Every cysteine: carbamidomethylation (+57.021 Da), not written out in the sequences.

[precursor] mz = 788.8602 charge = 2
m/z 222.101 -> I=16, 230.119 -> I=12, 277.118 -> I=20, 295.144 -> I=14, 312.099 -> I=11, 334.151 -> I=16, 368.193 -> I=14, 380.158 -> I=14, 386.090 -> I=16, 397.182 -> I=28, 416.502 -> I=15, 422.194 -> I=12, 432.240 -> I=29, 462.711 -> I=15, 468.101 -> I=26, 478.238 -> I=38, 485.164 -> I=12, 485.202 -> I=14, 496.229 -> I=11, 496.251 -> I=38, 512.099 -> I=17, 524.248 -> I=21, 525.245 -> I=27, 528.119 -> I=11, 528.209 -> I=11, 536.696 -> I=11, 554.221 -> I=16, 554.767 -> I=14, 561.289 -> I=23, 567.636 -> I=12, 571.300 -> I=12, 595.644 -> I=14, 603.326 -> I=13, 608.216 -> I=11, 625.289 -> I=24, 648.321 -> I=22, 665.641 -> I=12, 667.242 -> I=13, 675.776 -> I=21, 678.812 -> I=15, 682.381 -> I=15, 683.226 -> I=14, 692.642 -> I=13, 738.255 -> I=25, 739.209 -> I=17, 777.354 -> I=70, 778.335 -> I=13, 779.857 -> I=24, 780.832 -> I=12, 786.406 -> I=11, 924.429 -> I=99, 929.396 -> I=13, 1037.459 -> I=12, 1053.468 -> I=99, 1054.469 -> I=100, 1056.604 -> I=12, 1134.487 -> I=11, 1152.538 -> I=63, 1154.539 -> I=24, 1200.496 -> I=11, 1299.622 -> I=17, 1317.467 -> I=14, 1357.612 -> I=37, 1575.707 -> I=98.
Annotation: {"432.240": "y4", "561.289": "y5", "648.321": "y6", "777.354": "y7", "924.429": "y8", "462.711": "y8^2", "1053.468": "y9", "1152.538": "y10", "1299.622": "y11", "678.812": "y12^2", "524.248": "b5", "929.396": "b8", "496.251": "a5", "779.857": "precursor-H2O^2", "1054.469": "y9 M+1"}
Sequence: GYGFVEFESEDVAK (very high, 99%)
Elemental formula: C72H101N15O25 | Calculated mass: 1575.7093 Da | Precursor mass error: -2.2 ppm | Intensity explained: 43% | Protein: MKI67 FHA domain-interacting nucleolar phosphoprotein (NIFK, Q3SZM1) | Order taken from the database: G1-Y2, D11-K14

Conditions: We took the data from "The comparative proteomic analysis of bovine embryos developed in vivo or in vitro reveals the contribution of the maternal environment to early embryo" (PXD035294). Source organism: Bos taurus. The sample was digested using trypsin. For these measurements the instrument was timsTOF.